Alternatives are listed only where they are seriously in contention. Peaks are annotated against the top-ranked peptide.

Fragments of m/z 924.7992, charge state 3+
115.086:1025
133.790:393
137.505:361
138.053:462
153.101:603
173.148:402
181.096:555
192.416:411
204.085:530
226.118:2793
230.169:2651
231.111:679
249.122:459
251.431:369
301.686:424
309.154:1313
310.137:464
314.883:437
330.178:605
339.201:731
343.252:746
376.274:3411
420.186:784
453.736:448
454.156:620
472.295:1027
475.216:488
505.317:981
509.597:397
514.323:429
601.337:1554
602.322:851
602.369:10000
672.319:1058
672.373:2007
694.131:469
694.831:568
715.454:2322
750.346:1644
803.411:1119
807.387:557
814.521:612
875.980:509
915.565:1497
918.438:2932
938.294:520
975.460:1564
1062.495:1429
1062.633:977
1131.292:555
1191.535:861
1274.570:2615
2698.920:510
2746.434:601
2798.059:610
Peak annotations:
y1+ 376.274
y2+ 505.317
y3+ 602.369
y3++ 301.686
y4+ 715.454
y5+ 814.521
y6+ 915.565
y7+ 1062.633
b1+ 343.252
b2+ 472.295
b3+ 601.337
b4+ 672.373
b5+ 803.411
b6+ 918.438
b7+ 975.460
b8+ 1062.495
b9+ 1191.535
b10-H3PO4+ 1274.570
internal PQ 226.118
internal FT-H2O 231.111
internal FT 249.122
internal PQL 339.201
cleaved tag 230.169
Interpretation: (tmt)-IEEAMDGSET(ph)PQLFTVLPEK(tmt)
Confidence: 99%
Mods: a TMT 6/10/11-plex tag on the N-terminus, phosphorylation on T10 and a TMT 6/10/11-plex tag on K20; Formula: C114[13C]8H197N24[15N]2O42PS; Share of listed intensity explained: 69%; Cleavages seen: 16 of 19; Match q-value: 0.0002; Protein match: Splicing factor 3B subunit 2 (SF3B2, Q13435)

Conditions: The sample analysed here came from Homo sapiens. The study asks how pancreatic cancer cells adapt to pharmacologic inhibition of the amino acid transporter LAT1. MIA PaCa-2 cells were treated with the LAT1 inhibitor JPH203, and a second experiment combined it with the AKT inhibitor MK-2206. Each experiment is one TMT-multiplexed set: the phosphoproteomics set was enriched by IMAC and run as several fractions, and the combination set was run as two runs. The protease here was trypsin. The mass spectrometer was Q Exactive.